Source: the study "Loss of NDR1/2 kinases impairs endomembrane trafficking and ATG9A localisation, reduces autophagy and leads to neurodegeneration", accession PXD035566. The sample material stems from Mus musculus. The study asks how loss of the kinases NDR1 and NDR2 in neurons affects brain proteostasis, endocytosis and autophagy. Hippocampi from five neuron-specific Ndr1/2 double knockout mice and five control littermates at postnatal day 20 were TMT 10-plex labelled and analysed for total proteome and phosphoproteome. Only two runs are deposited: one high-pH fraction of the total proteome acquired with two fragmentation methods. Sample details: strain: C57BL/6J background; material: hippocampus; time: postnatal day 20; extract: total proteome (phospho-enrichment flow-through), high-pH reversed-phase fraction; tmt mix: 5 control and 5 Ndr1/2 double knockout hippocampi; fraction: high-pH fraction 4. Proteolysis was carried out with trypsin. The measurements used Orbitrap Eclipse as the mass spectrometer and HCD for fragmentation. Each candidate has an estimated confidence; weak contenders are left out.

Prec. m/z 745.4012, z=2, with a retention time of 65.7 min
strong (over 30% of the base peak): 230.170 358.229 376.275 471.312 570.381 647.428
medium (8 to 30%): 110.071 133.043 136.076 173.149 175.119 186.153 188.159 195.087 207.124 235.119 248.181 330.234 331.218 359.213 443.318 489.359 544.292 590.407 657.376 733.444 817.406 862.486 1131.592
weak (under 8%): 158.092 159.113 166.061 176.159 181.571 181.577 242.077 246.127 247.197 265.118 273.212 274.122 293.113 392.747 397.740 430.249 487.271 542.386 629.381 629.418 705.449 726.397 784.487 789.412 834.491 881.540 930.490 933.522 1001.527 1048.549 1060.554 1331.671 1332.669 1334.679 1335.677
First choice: [TMT6plex]-EAGGLC[Carbamidomethyl]IAQSVR - 0.90
Molecular formula: C59[13C]4H109N18[15N]O20S; Theoretical neutral mass: 1488.7922 Da; Share of listed intensity explained: 30%; Bond coverage: 9 of 11; Protein match: Metabotropic glutamate receptor 7 (Grm7, Q68ED2); Protein's organism: Mus musculus; Measured neutral mass: 1488.788 Da; Residues whose order the peaks leave open: Q9-V11
Peaks accounted for: 230.170 (tag ion) | 817.406 (b6) | 175.119 (y1) | 544.292 (b4) | 657.376 (b5) | 359.213 (b1) | 133.043 (Imm-C(cam)) | 331.218 (a1) | 1131.592 (y11) | 789.412 (a6) | 930.490 (b7) | 629.381 (a5) | 430.249 (b2) | 158.092 (y1-NH3) | 487.271 (b3) | 1001.527 (b8) | 1060.554 (y10)